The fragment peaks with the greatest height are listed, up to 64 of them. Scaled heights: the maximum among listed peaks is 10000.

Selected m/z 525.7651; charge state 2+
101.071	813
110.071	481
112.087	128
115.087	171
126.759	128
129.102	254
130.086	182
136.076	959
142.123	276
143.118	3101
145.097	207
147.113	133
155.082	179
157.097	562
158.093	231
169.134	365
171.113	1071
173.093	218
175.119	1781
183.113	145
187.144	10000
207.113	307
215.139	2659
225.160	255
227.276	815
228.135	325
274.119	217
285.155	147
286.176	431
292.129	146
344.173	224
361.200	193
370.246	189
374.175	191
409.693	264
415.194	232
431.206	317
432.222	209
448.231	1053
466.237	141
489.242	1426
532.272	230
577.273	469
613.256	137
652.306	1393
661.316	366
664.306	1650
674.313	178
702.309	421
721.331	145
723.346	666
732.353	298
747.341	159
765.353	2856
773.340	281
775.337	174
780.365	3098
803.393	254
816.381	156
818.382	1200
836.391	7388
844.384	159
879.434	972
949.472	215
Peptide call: TLATSESWR (prob. 99%)
Error: +1.4 ppm
Share of listed intensity explained: 60%
Cleavages seen: 8 of 8
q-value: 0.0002
Cleavage: one end was not made by the enzyme
Stretches of unproven order: none
Assigned peaks: 112.087 -> immonium R-NH3; 145.097 -> int AT-CO; 155.082 -> int AT-H2O; 158.093 -> y1-NH3; 173.093 -> int AT; 175.119 -> y1; 187.144 -> a2; 215.139 -> b2; 274.119 -> int SW; 286.176 -> b3; 344.173 -> y2-NH3; 361.200 -> y2; 374.175 -> y6-H2O 2+; 409.693 -> y7-H2O 2+; 431.206 -> y3-NH3; 448.231 -> y3; 466.237 -> y8-H2O 2+; 577.273 -> y4; 664.306 -> y5; 747.341 -> y6-H2O; 765.353 -> y6; 818.382 -> y7-H2O; 836.391 -> y7; 949.472 -> y8

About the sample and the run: Proteins were digested with trypsin. Tandem mass spectra were obtained by HCD.